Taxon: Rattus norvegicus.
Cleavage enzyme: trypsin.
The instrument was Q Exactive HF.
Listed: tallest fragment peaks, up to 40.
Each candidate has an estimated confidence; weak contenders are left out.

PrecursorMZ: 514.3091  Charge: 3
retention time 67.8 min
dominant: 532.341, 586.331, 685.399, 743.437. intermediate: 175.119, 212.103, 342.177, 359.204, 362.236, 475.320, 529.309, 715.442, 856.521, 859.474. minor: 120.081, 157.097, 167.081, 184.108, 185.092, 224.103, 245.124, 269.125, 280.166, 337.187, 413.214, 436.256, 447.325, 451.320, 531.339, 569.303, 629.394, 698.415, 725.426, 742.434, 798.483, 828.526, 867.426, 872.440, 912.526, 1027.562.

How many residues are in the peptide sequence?
Number of residues: 13.

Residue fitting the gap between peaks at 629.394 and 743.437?
The separation is 114.043, consistent with asparagine (N) at residue mass 114.043.

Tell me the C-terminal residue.
It is arginine (R).

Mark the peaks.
{"586.331": "y6", "743.437": "b5", "532.341": "b3", "685.399": "y7", "856.521": "b6", "475.320": "b2", "342.177": "y3-NH3", "212.103": "internal PN", "359.204": "y3", "529.309": "y5", "175.119": "y1", "362.236": "b1", "715.442": "a5", "828.526": "a6", "269.125": "internal GPN", "413.214": "y4-NH3", "447.325": "a2", "798.483": "y8", "157.097": "internal VG", "167.081": "internal PS-H2O", "912.526": "y9", "725.426": "b5-H2O", "245.124": "y2-NH3", "629.394": "b4", "185.092": "internal PS", "184.108": "internal PN-CO", "569.303": "y6-NH3"}

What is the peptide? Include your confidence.
(tmtpro)-GLGPNLVGVAPSR (confidence 0.99)

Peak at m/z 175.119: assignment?
The ion y1 accounts for m/z 175.119: the last residue (R), charge 1+.

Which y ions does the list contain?
y1, y3, y5, y6, y7, y8 and y9.

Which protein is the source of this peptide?
Solute carrier family 25 member 33 (Slc25a33, B2RZ89), residues 93 to 105 (not unique: other genes encoding it, 3).